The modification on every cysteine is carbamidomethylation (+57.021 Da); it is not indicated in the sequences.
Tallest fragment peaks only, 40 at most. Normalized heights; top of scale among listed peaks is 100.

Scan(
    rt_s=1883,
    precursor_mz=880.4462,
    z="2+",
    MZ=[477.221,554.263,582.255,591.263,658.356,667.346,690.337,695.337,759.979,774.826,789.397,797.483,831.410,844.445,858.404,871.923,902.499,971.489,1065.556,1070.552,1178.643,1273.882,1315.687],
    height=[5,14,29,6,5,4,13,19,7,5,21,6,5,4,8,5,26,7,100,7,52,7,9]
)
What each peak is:
m/z 477.221: y4
m/z 591.263: y5 +N
m/z 690.337: y6 +V
m/z 789.397: y7 +V
m/z 902.499: y8 +L
m/z 1065.556: y9 +Y
m/z 1178.643: y10 +I
m/z 1315.687: y11 +H
m/z 658.356: y11++
m/z 582.255: b5
m/z 695.337: b6 +I
m/z 858.404: b7 +Y
m/z 971.489: b8 +L
m/z 1070.552: b9 +V
m/z 554.263: a5
m/z 667.346: a6
m/z 871.923: parent-NH3++
Plausible peptides: {"VTDEHIYLVVNAGCR[Methyl]": 0.85}
Modified residues: methylation on R15
Chemical formula: C76H122N22O24S
Calculated monoisotopic mass: 1758.8723 Da
Intensity explained: 91%
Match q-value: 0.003
Order not shown by the fragments: V1-E4, A12-R15

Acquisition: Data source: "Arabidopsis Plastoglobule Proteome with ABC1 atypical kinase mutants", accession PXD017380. Organism: Arabidopsis thaliana. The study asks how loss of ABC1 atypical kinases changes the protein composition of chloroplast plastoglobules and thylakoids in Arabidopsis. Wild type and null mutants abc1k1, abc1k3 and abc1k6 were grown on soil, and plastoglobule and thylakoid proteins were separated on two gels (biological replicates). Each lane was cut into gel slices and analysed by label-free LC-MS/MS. The sample: strain: Col-0; time: 2.5 weeks growth; medium: soil, 16 hour photoperiod. The proteins had been digested by trypsin. The instrument used was Q Exactive.